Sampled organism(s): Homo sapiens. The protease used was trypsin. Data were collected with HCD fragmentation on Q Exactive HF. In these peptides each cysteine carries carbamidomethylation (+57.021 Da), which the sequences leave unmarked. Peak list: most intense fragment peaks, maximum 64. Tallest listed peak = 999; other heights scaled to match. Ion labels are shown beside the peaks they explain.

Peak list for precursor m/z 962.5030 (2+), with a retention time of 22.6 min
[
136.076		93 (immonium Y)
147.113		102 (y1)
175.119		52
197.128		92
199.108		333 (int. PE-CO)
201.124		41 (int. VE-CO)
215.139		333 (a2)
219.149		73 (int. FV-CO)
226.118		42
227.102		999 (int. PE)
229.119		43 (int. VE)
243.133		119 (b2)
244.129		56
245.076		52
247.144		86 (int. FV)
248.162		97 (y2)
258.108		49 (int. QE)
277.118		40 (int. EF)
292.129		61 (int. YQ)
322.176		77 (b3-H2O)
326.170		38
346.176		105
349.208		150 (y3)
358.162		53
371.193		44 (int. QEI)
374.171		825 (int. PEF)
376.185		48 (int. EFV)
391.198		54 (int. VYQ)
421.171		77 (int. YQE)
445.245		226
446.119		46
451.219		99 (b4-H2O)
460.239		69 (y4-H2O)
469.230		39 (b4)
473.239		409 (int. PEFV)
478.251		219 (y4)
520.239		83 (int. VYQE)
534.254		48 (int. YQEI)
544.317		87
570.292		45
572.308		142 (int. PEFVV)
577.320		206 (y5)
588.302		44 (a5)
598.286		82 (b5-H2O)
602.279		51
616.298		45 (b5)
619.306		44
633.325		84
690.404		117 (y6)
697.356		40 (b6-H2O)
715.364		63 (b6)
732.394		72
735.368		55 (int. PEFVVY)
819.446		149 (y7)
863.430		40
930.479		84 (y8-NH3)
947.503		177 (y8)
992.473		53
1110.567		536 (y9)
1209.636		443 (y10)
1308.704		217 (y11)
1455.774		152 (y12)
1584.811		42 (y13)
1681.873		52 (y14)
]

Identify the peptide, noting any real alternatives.
ELPEFVVYQEIVETTK 0.99

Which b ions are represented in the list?
b2, b4, b5 and b6.

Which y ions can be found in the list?
y1, y2, y3, y4, y5, y6, y7, y8, y9, y10, y11, y12, y13 and y14.

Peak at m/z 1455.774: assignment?
That peak, m/z 1455.774, is y12: the last 12 residues (FVVYQEIVETTK), charge 1+.